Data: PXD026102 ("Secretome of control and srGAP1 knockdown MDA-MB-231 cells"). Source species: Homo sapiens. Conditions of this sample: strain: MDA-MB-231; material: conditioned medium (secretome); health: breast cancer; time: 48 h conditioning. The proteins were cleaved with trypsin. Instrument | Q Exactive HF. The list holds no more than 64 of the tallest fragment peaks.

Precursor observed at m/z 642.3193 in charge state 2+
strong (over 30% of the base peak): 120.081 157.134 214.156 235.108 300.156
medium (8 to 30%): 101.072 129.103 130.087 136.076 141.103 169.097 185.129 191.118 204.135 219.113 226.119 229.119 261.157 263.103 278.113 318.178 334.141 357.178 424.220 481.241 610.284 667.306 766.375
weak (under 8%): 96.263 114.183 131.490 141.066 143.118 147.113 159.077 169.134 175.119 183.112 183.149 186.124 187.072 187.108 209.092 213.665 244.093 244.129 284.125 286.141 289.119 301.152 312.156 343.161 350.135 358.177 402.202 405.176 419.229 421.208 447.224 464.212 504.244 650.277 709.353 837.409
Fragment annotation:
ion	m/z
y1 +K(+57.02)	204.135
y2 +N	318.178
y3 +Y	481.241
y4 +E	610.284
y5 +G	667.306
y6 +V	766.375
y7 +A	837.409
b2 +AL	185.129
b3 +D	300.156
b4 +F	447.224
y1-H2O	186.124
y1-NH3	187.108
y2-NH3	301.152
y3-NH3	464.212
y5-NH3	650.277
a2	157.134
a4	419.229
internal-GE-CO	159.077
internal-GE	187.072
internal-FA-CO	191.118
internal-FA	219.113
internal-LD	229.119
internal-DF-CO	235.108
internal-DF	263.103
internal-YN	278.113
internal-VGE	286.141
internal-DFA	334.141
internal-GEY	350.135
internal-AVGE	357.178
Imm-F	120.081
Imm-Y	136.076
Candidate: ALDFAVGEYNK(+57.02) (35%); alternatively ALDFAVGE(+57.02)YNK (35%)
The doubt is over which residue is modified.
Neutral mass: 1282.624 Da